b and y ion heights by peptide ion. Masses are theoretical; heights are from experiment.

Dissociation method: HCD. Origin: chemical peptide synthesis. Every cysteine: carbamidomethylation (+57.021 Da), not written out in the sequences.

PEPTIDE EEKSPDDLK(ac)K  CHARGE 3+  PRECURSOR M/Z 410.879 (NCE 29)
'147.113': 17 "y(1)"
'215.655': 5 "y(3)^2+"
'317.218': 100 "y(2)"
'379.208': 14 "y(6)^2+"
'430.302': 36 "y(3)"
'474.219': 2 "b(4)"
'486.772': 7 "y(8)^2+"
'545.329': 66 "y(4)"
'660.356': 30 "y(5)"
'757.409': 14 "y(6)"
'844.441': 6 "y(7)"

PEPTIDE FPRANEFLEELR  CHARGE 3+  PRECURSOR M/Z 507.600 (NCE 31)
'175.119': 13 "y(1)"
'288.203': 29 "y(2)"
'293.658': 3 "b(5)^2+"
'330.190': 4 "y(5)^2+"
'358.180': 20 "b(6)^2+"
'401.230': 2 "b(3)"
'417.246': 28 "y(3)"
'431.714': 5 "b(7)^2+"
'546.288': 100 "y(4)"
'586.310': 12 "b(5)"
'638.836': 6 "y(10)^2+"
'659.372': 79 "y(5)"
'687.362': 52 "y(11)^2+"
'715.352': 76 "b(6)"
'806.441': 13 "y(6)"
'862.421': 35 "b(7)"
'975.505': 4 "b(8)"

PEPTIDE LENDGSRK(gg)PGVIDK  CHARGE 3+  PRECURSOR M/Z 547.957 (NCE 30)
'147.113': 5 "y(1)"
'243.134': 18 "b(2)"
'262.140': 9 "y(2)"
'375.224': 5 "y(3)"
'472.204': 1 "b(4)"
'557.322': 2 "y(9)^2+"
'585.833': 21 "y(10)^2+"
'628.366': 6 "y(6)"
'634.323': 2 "b(11)^2+"
'643.347': 13 "y(11)^2+"
'700.368': 100 "y(12)^2+"
'748.379': 1 "b(13)^2+"
'764.889': 52 "y(13)^2+"
'772.358': 3 "b(7)"

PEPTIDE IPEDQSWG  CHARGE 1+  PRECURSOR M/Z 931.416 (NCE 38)
'211.144': 83 "b(2)"
'262.119': 51 "y(2)"
'340.187': 53 "b(3)"
'349.151': 22 "y(3)"
'455.214': 100 "b(4)"
'477.209': 11 "y(4)"
'583.272': 73 "b(5)"
'670.304': 61 "b(6)"
'818.332': 93 "y(7)"
'856.384': 9 "b(7)"

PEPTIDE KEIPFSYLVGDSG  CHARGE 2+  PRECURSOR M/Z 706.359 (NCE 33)
'163.071': 100 "y(2)"
'258.145': 17 "b(2)"
'278.098': 10 "y(3)"
'335.120': 12 "y(4)"
'371.229': 87 "b(3)"
'434.188': 33 "y(5)"
'547.272': 19 "y(6)"
'615.350': 23 "b(5)"
'702.382': 21 "b(6)"
'865.445': 79 "b(7)"
'978.529': 65 "b(8)"
'1041.489': 19 "y(10)"
'1077.598': 38 "b(9)"
'1249.646': 12 "b(11)"

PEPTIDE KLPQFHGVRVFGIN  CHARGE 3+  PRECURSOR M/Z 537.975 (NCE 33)
'133.061': 100 "y(1)"
'242.186': 11 "b(2)"
'246.145': 3 "y(2)"
'376.216': 2 "b(6)^2+"
'499.780': 5 "y(9)^2+"
'532.312': 10 "b(9)^2+"
'549.303': 2 "y(5)"
'573.314': 4 "y(10)^2+"
'614.366': 1 "b(5)"
'637.344': 3 "y(11)^2+"
'655.380': 2 "b(11)^2+"
'683.891': 25 "b(12)^2+"
'685.870': 73 "y(12)^2+"
'705.404': 3 "y(6)"
'740.433': 13 "b(13)^2+"
'742.412': 9 "y(13)^2+"
'804.473': 2 "y(7)"
'861.494': 15 "y(8)"
'998.553': 8 "y(9)"
'1145.621': 5 "y(10)"

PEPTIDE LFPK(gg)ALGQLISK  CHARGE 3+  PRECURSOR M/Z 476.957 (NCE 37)
'147.113': 26 "y(1)"
'230.660': 1 "y(4)^2+"
'234.145': 100 "y(2)"
'261.160': 24 "b(2)"
'347.229': 30 "y(3)"
'460.313': 22 "y(4)"
'536.330': 5 "y(9)^2+"
'584.856': 43 "y(10)^2+"
'588.372': 4 "y(5)"
'598.364': 16 "b(10)^2+"
'645.393': 36 "y(6)"
'671.388': 3 "b(5)"
'758.477': 14 "y(7)"
'829.514': 26 "y(8)"
'969.552': 2 "b(8)"
'1071.652': 7 "y(9)"

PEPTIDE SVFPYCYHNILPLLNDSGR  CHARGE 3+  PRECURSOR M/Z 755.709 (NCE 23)
'187.108': 31 "b(2)"
'319.172': 2 "y(3)"
'334.176': 22 "b(3)"
'431.229': 1 "b(4)"
'434.199': 1 "y(4)"
'436.235': 32 "y(8)^2+"
'492.777': 5 "y(9)^2+"
'548.242': 19 "y(5)"
'641.290': 7 "b(10)^2+"
'661.326': 6 "y(6)"
'697.832': 8 "b(11)^2+"
'746.358': 1 "b(12)^2+"
'756.402': 27 "y(13)^2+"
'774.410': 3 "y(7)"
'802.900': 1 "b(13)^2+"
'836.417': 2 "y(14)^2+"
'871.463': 64 "y(8)"
'917.949': 5 "y(15)^2+"
'966.475': 100 "y(16)^2+"
'984.547': 6 "y(9)"
'1040.010': 45 "y(17)^2+"
'1281.572': 2 "b(10)"
'1394.656': 5 "b(11)"

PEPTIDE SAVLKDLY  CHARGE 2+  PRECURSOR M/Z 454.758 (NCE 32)
'159.076': 73 "b(2)"
'182.081': 100 "y(1)"
'258.145': 27 "b(3)"
'295.165': 5 "y(2)"
'371.229': 10 "b(4)"
'375.723': 4 "y(6)^2+"
'410.192': 3 "y(3)"
'499.324': 28 "b(5)"
'538.287': 63 "y(4)"
'614.351': 25 "b(6)"
'651.371': 64 "y(5)"
'727.435': 19 "b(7)"
'750.440': 23 "y(6)"
'821.477': 2 "y(7)"